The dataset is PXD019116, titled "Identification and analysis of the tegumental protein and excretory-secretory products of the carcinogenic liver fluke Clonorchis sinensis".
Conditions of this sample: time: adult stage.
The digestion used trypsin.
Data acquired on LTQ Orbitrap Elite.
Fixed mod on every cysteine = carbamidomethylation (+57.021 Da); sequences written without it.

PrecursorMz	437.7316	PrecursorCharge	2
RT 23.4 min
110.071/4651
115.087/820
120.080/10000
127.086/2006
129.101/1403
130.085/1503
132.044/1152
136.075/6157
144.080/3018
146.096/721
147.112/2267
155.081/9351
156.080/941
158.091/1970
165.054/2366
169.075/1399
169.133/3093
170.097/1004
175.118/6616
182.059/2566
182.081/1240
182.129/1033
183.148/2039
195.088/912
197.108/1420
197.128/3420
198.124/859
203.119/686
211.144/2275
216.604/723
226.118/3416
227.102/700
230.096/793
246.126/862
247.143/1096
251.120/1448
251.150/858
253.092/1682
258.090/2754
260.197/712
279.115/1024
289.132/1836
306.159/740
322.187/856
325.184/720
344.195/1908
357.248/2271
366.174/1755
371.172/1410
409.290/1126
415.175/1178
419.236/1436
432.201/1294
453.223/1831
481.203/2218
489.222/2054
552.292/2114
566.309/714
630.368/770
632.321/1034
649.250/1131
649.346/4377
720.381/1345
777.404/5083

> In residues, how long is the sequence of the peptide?
Length: 8 residues.

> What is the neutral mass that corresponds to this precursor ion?
Taking the proton mass 1.00728 off the m/z and then multiplying by 2 gives 873.449 Da.

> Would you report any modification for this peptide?
No, nothing to report.

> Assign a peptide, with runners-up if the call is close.
PGAPVFMR
Est. probability: 99%

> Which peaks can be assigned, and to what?
120.080 [immonium F] | 155.081 [b2] | 175.118 [y1] | 777.404 [y7] | 649.346 [y5] | 197.128 [int. PV] | 226.118 [b3] | 169.133 [int. PV-CO] | 552.292 [y4] | 127.086 [a2] | 158.091 [y1-NH3] | 344.195 [int. PVF] | 289.132 [y2-NH3] | 453.223 [y3] | 251.120 [int. FM-CO] | 720.381 [y6] | 247.143 [int. VF] | 632.321 [y5-NH3] | 279.115 [int. FM] | 198.124 [a3] | 306.159 [y2] | 325.184 [int. GAPV]

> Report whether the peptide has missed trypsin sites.
None were missed.